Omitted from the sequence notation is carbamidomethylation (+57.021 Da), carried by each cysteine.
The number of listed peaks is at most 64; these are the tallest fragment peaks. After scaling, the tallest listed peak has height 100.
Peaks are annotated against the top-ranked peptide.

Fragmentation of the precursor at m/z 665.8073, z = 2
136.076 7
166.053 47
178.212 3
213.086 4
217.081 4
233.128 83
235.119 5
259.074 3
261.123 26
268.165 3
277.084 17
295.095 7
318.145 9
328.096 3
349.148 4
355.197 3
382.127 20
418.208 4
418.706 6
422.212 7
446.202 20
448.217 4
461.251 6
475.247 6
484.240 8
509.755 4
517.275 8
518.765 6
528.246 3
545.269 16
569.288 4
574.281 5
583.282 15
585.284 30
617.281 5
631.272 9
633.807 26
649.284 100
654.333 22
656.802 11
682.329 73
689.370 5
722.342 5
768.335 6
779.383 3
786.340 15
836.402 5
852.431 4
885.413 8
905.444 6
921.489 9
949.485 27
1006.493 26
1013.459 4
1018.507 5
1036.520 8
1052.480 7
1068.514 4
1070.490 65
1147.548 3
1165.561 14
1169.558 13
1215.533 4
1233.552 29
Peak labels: y1 166.053, y2 295.095, y3 382.127, y6 649.284, y7 786.340, y8 885.413, y10 1070.490, y11 1233.552, y11(2+) 617.281, b2 261.123, b3 318.145, b4 446.202, b5 545.269, b6 682.329, b7 779.383, b8 836.402, b8(2+) 418.706, b9 949.485, b9(2+) 475.247, b10 1036.520, b10(2+) 518.765, b11 1165.561, b11(2+) 583.282, y2-H2O 277.084, y6-CH4SO 585.284, y6-H2O 631.272, y7-CH4SO 722.342, y7-H2O 768.335, y10-CH4SO 1006.493, y10-H2O 1052.480, y11-CH4SO 1169.558, y11-H2O 1215.533, b5-NH3 528.246, b10-H2O 1018.507, b10-H2O(2+) 509.755, b11-H2O 1147.548, b11-H2O(2+) 574.281, a2 233.128, a4 418.208, a5 517.275, a6 654.333, a9 921.489, precursor-CH4SO(2+) 633.807, precursor-H2O(2+) 656.802, internal-SE 217.081, internal-HP 235.119, internal-PGI 268.165, internal-YGQ 349.148, internal-PGIS 355.197, internal-GQVH 422.212, internal-YGQV 448.217, internal-PGISE 484.240, Imm-Y 136.076
Candidate peptides:
1. PYGQVHPGISEM[+15.9949] [0.99]
Monoisotopic mass: 1329.6023 Da
Intensity explained: 95%
Termini: one end was not made by the enzyme
Residues whose order the peaks leave open: none

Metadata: Recorded for this sample: run type: standard; material: synthetic tryptic peptide pool. Measured on Orbitrap Fusion ETD (HCD). These are synthetic peptides, not a digest.